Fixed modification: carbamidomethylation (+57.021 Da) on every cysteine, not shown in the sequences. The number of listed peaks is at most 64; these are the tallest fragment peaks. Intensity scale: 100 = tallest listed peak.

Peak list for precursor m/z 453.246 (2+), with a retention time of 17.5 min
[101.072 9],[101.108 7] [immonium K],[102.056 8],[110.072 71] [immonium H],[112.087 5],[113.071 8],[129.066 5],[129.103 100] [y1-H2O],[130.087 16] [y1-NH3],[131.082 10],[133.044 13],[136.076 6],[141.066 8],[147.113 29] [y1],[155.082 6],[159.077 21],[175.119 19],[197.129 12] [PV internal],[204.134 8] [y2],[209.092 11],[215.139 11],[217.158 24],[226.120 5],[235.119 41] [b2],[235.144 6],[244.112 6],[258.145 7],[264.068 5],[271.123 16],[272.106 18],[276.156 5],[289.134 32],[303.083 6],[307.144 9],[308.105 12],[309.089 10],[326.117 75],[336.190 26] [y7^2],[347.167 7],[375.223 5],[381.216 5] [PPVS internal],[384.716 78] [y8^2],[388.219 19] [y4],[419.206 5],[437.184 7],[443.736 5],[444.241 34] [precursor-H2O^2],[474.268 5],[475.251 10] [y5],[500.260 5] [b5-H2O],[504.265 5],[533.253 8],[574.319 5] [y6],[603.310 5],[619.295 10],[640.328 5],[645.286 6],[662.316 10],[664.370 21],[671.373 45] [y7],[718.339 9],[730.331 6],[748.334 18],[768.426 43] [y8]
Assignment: HPPVSPSGK
Match probability: 0.99
Calculated mass: 904.4767 Da; Share of listed intensity explained: 52%; Bond coverage: 7 of 8; Source protein: Ankyrin-2 (ANK2, Q01484); Residues: 1901-1909

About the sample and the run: The analysed material came from Homo sapiens. Sample details: material: brain tissue; clinical group: idiopathic Parkinson's disease. Protease used: trypsin. The mass spectrometer used was Q Exactive HF, with HCD as the fragmentation method.